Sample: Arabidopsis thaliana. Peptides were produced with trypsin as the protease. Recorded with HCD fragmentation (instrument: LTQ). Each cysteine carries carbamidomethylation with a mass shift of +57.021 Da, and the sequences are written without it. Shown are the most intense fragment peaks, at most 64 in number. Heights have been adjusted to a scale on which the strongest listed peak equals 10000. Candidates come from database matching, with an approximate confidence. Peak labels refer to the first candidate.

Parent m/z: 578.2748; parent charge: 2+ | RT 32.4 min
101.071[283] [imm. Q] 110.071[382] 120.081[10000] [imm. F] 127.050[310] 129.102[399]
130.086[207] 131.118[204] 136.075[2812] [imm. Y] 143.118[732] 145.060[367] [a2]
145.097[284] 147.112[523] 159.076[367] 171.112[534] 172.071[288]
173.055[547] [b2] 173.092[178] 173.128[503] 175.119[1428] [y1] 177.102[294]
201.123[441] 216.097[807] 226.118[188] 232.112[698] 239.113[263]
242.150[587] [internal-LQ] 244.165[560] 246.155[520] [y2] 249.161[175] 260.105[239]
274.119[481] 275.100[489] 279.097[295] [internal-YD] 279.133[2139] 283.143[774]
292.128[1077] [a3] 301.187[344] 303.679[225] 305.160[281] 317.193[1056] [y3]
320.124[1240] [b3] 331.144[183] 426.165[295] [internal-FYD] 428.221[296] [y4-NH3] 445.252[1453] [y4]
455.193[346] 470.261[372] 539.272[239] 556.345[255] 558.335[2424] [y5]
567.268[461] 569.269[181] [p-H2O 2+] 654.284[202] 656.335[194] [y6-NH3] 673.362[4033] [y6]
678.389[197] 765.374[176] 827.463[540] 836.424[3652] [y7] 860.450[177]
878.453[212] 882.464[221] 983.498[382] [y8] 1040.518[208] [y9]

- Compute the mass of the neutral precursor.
  First m/z − 1.00728, then × 2: 1154.535 Da.

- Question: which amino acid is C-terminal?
  R, that is, arginine.

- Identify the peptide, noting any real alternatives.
  N[Deamidated]GFYDLQAAR
Estimated confidence: 0.99

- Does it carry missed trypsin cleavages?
  Zero missed sites.

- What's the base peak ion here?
  The peak at m/z 120.081 is assigned to imm. F, which represents the immonium ion of phenylalanine.

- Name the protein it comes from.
  Leucine--tRNA ligase, cytoplasmic (At1g09620, F4I116), residues 822 to 831 (other genes whose proteins hold it: 4).

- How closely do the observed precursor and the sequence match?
  The m/z should be 578.2751 in theory, so the error is -0.5 ppm.